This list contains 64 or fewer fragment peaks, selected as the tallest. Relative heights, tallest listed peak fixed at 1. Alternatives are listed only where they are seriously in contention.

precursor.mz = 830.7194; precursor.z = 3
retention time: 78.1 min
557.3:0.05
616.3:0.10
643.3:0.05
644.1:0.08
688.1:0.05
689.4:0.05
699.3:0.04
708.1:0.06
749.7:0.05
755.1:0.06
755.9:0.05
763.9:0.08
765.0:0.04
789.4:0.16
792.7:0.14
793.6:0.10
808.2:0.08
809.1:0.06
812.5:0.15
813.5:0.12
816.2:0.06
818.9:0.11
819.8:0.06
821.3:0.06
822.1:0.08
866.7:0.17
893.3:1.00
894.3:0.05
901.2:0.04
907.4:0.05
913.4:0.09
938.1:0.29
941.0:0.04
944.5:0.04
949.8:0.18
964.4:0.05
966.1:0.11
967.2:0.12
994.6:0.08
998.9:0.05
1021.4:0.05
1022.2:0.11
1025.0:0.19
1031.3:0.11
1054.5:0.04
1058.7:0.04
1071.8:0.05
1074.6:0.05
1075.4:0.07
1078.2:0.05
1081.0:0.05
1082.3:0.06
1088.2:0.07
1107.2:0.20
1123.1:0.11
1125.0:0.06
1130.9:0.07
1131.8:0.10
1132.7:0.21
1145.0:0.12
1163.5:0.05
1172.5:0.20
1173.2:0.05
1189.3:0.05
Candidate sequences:
  TQSWLPSIFNDFFDNDWMVK, probability 90%
Mods: none | Molecular formula: C117H160N26O33S | Calculated monoisotopic mass: 2489.1362 Da | Explained intensity: 19% | Bond coverage: 7 of 19 | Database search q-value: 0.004
Peaks accounted for: b5 at 616.3 | y12++ at 789.4 | b13++ at 792.7 | y7 at 907.4 | b8 at 913.4 | y15++ at 938.1 | y16++ at 994.6 | y8 at 1054.5 | b18++ at 1123.1 | b19++ at 1172.5

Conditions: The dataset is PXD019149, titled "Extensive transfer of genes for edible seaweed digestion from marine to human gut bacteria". Species of origin: Bacteroides thetaiotaomicron. Bacteroides thetaiotaomicron strain 3731 was grown on seaweed-derived carrageenan or galactose as the sole carbon source, in triplicate. Soluble, secreted and membrane proteomes were enriched and analysed by LC-MS/MS to find proteins used in seaweed polysaccharide degradation. Digestion of the proteins employed trypsin. The fragmentation method was CID, and the measurements were made on LTQ Orbitrap Classic. Fragment m/z values are accurate only to about 0.5.